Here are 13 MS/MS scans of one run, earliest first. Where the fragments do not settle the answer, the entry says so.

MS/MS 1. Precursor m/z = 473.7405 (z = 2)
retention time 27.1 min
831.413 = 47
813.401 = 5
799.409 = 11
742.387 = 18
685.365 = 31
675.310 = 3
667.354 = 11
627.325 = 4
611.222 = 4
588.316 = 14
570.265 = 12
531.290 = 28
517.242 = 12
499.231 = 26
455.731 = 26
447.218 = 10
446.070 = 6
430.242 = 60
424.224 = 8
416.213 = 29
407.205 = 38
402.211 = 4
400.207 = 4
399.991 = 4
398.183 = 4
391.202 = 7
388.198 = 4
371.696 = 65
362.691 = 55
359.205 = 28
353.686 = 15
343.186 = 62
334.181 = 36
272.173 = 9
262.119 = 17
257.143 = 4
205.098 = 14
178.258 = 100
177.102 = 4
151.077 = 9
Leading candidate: FGGPGTASRP
Estimated probability: 0.99
Calculated monoisotopic mass: 945.4668 Da; Share of listed intensity explained: 77%; Protein: Vimentin (VIM, P08670); Species: Homo sapiens; Observed mass: 945.466 Da
Interpreted peaks: 272.173 y2, 359.205 y3, 430.242 y4, 531.290 y5, 588.316 y6, 685.365 y7, 343.186 y7++, 742.387 y8, 371.696 y8++, 799.409 y9, 400.207 y9++, 205.098 b2, 262.119 b3, 517.242 b6, 675.310 b8, 831.413 b9, 416.213 b9++, 257.143 y5-H2O++, 667.354 y7-H2O, 334.181 y7-H2O++, 362.691 y8-H2O++, 391.202 y9-H2O++, 398.183 b5-H2O, 499.231 b6-H2O, 570.265 b7-H2O, 813.401 b9-H2O, 407.205 b9-H2O++, 177.102 a2

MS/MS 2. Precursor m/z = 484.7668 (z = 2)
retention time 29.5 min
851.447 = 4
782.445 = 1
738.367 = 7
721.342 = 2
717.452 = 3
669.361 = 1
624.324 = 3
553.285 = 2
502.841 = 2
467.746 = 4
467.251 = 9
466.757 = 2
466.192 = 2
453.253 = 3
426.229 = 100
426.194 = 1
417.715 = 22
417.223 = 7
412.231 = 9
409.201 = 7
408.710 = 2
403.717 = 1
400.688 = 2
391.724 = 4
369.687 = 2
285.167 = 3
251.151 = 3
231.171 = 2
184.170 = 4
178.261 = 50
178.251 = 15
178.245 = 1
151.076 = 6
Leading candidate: RQGPNANLV
Estimated probability: 0.99
Calculated monoisotopic mass: 967.5199 Da; Share of listed intensity explained: 53%; Protein: Cohesin subunit SA-2 (STAG2, Q8N3U4); Species: Homo sapiens; Observed mass: 967.519 Da
Interpreted peaks: 231.171 y2, 285.167 b2, 553.285 b5, 624.324 b6, 738.367 b7, 369.687 b7++, 851.447 b8, 426.229 b8++, 721.342 b7-NH3, 417.223 b8-H2O++, 417.715 b8-NH3++

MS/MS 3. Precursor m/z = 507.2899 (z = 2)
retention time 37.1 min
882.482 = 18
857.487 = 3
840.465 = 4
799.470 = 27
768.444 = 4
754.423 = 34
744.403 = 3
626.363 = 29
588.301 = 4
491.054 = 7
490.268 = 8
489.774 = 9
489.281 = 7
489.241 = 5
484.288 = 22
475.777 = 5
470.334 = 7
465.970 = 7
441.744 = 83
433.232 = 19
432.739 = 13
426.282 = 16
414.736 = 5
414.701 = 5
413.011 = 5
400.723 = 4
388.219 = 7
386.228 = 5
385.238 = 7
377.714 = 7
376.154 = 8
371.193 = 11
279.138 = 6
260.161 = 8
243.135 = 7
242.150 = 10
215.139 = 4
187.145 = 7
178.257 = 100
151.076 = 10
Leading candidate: GVLRAEQQI
Estimated probability: 0.99
Calculated monoisotopic mass: 1012.5665 Da; Share of listed intensity explained: 50%; Protein: Nuclear receptor coactivator 4 (NCOA4, Q13772); Species: Homo sapiens; Observed mass: 1012.565 Da
Interpreted peaks: 260.161 y2, 388.219 y3, 588.301 y5, 744.403 y6, 857.487 y7, 426.282 b4, 626.363 b6, 754.423 b7, 377.714 b7++, 882.482 b8, 441.744 b8++, 242.150 y2-H2O, 243.135 y2-NH3, 371.193 y3-NH3, 840.465 y7-NH3, 432.739 b8-H2O++, 433.232 b8-NH3++

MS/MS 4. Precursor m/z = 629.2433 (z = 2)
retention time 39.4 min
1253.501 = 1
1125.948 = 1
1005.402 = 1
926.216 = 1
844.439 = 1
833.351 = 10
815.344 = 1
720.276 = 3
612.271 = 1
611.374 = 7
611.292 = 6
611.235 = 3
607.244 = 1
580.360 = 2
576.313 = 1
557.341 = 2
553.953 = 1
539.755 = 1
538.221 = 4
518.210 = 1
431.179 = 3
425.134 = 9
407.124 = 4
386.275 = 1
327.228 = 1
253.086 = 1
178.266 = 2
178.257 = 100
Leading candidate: SLDDSDSLGDSM(ox)
Estimated probability: 0.90
Calculated monoisotopic mass: 1256.4714 Da; Share of listed intensity explained: 23%; Protein: Neuronal migration protein doublecortin (DCX, O43602); Species: Homo sapiens; Observed mass: 1256.472 Da
Interpreted peaks: 253.086 y2, 425.134 y4, 538.221 y5, 431.179 b4, 518.210 b5, 720.276 b7, 833.351 b8, 1005.402 b10, 407.124 y4-H2O, 607.244 y6-H2O, 815.344 b8-H2O

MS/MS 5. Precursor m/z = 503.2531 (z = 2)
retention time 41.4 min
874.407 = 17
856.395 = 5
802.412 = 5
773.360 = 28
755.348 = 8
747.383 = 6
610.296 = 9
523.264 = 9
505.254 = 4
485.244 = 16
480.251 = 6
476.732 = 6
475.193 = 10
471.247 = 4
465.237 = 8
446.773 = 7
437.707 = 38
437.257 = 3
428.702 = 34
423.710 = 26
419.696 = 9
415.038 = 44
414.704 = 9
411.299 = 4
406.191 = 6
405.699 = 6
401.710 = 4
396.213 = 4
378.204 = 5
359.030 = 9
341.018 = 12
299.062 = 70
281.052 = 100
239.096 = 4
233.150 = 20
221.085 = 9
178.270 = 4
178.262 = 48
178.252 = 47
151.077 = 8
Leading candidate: GQHSISYTL
Estimated probability: 0.99
Calculated monoisotopic mass: 1004.4927 Da; Share of listed intensity explained: 29%; Observed mass: 1004.492 Da
Interpreted peaks: 233.150 y2, 396.213 y3, 523.264 b5, 610.296 b6, 773.360 b7, 874.407 b8, 437.707 b8++, 378.204 y3-H2O, 465.237 y4-H2O, 802.412 y7-H2O, 401.710 y7-H2O++, 505.254 b5-H2O, 755.348 b7-H2O, 856.395 b8-H2O, 428.702 b8-H2O++

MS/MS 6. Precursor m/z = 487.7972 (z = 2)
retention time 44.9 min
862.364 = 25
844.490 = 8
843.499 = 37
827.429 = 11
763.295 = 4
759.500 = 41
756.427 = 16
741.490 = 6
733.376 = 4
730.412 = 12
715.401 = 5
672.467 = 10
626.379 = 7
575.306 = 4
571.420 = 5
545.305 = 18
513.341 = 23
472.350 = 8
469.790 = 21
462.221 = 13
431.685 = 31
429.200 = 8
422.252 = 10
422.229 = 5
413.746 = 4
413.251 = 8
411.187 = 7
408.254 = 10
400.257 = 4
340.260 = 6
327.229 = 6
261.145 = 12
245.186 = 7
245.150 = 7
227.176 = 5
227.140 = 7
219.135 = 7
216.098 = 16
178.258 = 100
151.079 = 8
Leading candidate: SQSTVKVLI
Estimated probability: 0.99
Calculated monoisotopic mass: 973.5808 Da; Share of listed intensity explained: 30%; Protein: Interleukin enhancer-binding factor 2 (ILF2, Q12905); Species: Homo sapiens; Observed mass: 973.580 Da
Interpreted peaks: 245.186 y2, 472.350 y4, 571.420 y5, 672.467 y6, 759.500 y7, 216.098 b2, 730.412 b7, 843.499 b8, 422.252 b8++, 227.176 y2-H2O, 741.490 y7-H2O, 413.251 b8-H2O++
Further peaks fit a co-eluting peptide: KLSALNESL [z=2] - 219.135 y2, 400.257 b4, 462.221 y4, 513.341 b5, 575.306 y5, 733.376 y7, 756.427 b7

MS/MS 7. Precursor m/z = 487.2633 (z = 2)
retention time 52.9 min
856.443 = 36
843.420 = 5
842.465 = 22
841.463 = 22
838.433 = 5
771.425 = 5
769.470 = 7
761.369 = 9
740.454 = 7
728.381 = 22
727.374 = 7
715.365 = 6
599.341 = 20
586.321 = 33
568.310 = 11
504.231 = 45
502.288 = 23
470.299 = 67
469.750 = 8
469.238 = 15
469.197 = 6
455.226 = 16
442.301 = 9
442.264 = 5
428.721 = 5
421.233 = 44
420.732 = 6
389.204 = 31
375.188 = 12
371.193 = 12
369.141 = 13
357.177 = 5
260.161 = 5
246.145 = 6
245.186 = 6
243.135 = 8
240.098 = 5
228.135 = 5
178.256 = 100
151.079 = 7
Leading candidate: VLSGIEEQV
Estimated probability: 0.80
Runners-up: VIGVTEEQV (0.15)
More than one peptide fits the precursor and some of the fragments.
Observed mass: 972.512 Da
Interpreted peaks (top candidate): 246.145 y2, 375.188 y3, 504.231 y4, 761.369 y7, 470.299 b5, 599.341 b6, 728.381 b7, 856.443 b8, 228.135 y2-H2O, 357.177 y3-H2O, 838.433 b8-H2O, 442.301 a5

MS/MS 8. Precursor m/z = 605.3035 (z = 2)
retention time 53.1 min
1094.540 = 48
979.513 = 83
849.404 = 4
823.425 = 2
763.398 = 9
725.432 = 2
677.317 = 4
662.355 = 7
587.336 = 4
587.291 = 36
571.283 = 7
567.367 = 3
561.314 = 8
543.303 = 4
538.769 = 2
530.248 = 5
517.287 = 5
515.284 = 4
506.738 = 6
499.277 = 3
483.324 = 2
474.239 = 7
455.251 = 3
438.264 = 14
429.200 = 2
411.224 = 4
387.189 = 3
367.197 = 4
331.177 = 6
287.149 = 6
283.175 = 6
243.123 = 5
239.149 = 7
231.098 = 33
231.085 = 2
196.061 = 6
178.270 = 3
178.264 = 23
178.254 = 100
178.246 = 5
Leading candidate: (ac)-TTTTTFKGVDP
Estimated probability: 0.99
Calculated monoisotopic mass: 1208.5925 Da; Share of listed intensity explained: 41%; Protein: Jupiter microtubule associated homolog 1 (JPT1, Q9UK76); Species: Homo sapiens; Observed mass: 1208.592 Da
Interpreted peaks: 231.098 y2, 387.189 y4, 515.284 y5, 662.355 y6, 763.398 y7, 823.425 b7, 979.513 b9, 1094.540 b10, 429.200 b4-H2O, 530.248 b5-H2O, 677.317 b6-H2O, 538.769 b10-H2O++

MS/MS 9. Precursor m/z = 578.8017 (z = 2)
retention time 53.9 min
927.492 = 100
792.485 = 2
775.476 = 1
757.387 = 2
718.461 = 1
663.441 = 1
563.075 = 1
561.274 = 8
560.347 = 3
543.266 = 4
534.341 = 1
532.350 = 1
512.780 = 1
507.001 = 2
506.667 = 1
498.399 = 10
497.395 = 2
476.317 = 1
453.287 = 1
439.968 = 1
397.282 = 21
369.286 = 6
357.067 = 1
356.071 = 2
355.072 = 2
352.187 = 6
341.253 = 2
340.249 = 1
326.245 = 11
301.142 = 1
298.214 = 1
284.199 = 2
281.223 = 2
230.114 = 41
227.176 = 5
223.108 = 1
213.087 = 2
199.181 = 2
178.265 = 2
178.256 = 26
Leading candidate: (ac)-ALADSTRGLPN
Estimated probability: 0.90
Calculated monoisotopic mass: 1155.5884 Da; Share of listed intensity explained: 51%; Protein: BTB/POZ domain-containing protein KCTD12 (KCTD12, Q96CX2); Species: Homo sapiens; Observed mass: 1155.589 Da
Interpreted peaks: 230.114 y2, 757.387 b7, 927.492 b9, 512.780 b10++, 213.087 y2-NH3

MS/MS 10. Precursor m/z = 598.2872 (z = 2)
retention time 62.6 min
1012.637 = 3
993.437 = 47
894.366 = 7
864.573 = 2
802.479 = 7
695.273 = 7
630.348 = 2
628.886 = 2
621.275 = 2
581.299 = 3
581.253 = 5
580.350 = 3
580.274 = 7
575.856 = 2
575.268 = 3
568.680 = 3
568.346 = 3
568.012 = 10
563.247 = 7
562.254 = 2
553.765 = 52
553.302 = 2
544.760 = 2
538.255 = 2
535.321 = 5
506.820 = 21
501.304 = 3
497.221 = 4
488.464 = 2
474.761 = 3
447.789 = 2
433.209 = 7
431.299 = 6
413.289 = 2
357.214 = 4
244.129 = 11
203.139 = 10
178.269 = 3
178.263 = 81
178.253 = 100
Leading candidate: FMESAEQAVLA
Estimated probability: 0.90
Calculated monoisotopic mass: 1194.5591 Da; Share of listed intensity explained: 17%; Protein: Drebrin (DBN1, Q16643); Species: Homo sapiens; Observed mass: 1194.560 Da
Interpreted peaks: 203.139 y2, 501.304 y5, 630.348 y6, 695.273 b6, 894.366 b8, 993.437 b9

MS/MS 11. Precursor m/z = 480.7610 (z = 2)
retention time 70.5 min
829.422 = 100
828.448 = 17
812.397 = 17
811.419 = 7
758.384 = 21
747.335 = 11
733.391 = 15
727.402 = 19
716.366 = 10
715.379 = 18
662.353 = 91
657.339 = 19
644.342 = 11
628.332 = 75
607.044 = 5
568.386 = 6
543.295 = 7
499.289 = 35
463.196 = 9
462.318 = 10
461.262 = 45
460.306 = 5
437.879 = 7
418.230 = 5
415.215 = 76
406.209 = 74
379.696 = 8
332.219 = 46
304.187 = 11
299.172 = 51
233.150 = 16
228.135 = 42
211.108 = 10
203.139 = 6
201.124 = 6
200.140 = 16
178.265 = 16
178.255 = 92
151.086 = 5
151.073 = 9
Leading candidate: NLAPFNTAL
Estimated probability: 0.99
Calculated monoisotopic mass: 959.5076 Da; Share of listed intensity explained: 44%; Protein: Aminoacyl tRNA synthase complex-interacting multifunctional protein 2 (AIMP2, Q13155); Species: Homo sapiens; Observed mass: 959.507 Da
Interpreted peaks: 203.139 y2, 304.187 y3, 418.230 y4, 662.353 y6, 733.391 y7, 228.135 b2, 299.172 b3, 543.295 b5, 657.339 b6, 758.384 b7, 829.422 b8, 644.342 y6-H2O, 715.379 y7-H2O, 716.366 y7-NH3, 211.108 b2-NH3, 811.419 b8-H2O, 812.397 b8-NH3, 200.140 a2

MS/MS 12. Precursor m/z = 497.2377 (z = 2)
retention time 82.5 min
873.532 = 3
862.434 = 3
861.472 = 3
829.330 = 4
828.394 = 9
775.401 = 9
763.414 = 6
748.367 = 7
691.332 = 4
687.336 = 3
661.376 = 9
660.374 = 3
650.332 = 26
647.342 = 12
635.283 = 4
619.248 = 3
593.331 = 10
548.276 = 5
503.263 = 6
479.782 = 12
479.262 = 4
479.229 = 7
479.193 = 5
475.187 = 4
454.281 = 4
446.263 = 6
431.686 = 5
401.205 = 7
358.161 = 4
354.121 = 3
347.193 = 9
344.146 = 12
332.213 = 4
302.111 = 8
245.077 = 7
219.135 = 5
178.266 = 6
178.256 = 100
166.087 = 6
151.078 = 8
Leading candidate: DDIFSHIF
Estimated probability: 0.99
Calculated monoisotopic mass: 992.4603 Da; Share of listed intensity explained: 19%; Protein: DnaJ homolog subfamily A member 2 (DNAJA2, O60884); Species: Homo sapiens; Observed mass: 992.461 Da
Interpreted peaks: 166.087 y1, 503.263 y4, 650.332 y5, 763.414 y6, 344.146 b3, 358.161 b6++, 828.394 b7
Further peaks fit a co-eluting peptide: SLAEFVQSL [z=2] - 219.135 y2, 347.193 y3, 401.205 b4, 446.263 y4, 548.276 b5, 593.331 y5, 647.342 b6, 775.401 b7, 862.434 b8

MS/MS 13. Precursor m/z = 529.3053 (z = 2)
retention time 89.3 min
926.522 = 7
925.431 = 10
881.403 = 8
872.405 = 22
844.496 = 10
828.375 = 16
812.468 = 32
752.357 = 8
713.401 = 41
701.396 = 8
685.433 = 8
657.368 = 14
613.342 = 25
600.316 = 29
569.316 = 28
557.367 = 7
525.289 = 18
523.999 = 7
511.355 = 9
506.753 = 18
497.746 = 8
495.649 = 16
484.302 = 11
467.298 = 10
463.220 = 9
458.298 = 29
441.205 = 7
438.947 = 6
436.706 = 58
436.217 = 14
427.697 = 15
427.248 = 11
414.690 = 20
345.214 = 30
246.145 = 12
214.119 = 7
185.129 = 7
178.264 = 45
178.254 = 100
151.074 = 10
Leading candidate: NVTWVIVNL
Estimated probability: 0.99
Calculated monoisotopic mass: 1056.5968 Da; Share of listed intensity explained: 26%; Protein: Importin subunit alpha-4 (KPNA3, O00505); Species: Homo sapiens; Observed mass: 1056.596 Da
Interpreted peaks: 246.145 y2, 345.214 y3, 458.298 y4, 557.367 y5, 844.496 y7, 214.119 b2, 600.316 b5, 713.401 b6, 812.468 b7

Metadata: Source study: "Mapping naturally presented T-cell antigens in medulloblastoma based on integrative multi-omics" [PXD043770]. The sample analysed here came from Homo sapiens. Sample conditions: material: brain tumor tissue; clinical group: medulloblastoma; extract: HLA class I immunoprecipitation (W6/32). The peptides were measured without protease digestion. Instrument: Orbitrap Fusion Lumos, CID.